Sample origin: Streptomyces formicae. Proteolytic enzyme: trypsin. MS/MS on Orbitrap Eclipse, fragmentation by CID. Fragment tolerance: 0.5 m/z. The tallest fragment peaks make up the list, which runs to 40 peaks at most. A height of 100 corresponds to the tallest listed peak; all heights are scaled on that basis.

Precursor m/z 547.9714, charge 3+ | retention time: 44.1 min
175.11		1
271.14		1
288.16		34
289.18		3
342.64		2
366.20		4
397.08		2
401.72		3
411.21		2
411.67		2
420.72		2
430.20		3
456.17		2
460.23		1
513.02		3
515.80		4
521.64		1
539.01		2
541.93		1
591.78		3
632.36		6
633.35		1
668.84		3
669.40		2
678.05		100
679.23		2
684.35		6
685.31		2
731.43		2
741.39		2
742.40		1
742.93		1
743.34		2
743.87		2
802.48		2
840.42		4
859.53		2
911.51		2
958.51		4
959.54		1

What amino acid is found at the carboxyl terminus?
Arginine, symbol R.

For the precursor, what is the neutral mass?
1640.892 Da, where the mass equals 3 times (m/z − 1.00728).

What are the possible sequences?
(tmtpro)-AAGQVAGVHSGDLR
Estimated probability: 0.99

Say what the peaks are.
288.16 y(2) | 684.35 y(6) | 342.64 y(6)++ | 840.42 y(8) | 911.51 y(9) | 632.36 b(4) | 731.43 b(5) | 401.72 b(6)++ | 859.53 b(7) | 430.20 b(7)++ | 958.51 b(8) | 591.78 b(10)++ | 678.05 b(12)++ | 411.67 y(8)-H2O++ | 668.84 b(12)-H2O++ | 633.35 b(4) 13C | 685.31 y(6) 13C | 959.54 b(8) 13C

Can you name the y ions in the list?
y2, y6, y8 and y9.

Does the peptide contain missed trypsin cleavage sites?
It has none.

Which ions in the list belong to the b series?
b4, b5, b6, b7, b8, b10 and b12.

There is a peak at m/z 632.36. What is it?
That peak, m/z 632.36, is b(4): the first 4 residues (AAGQ), charge 1+.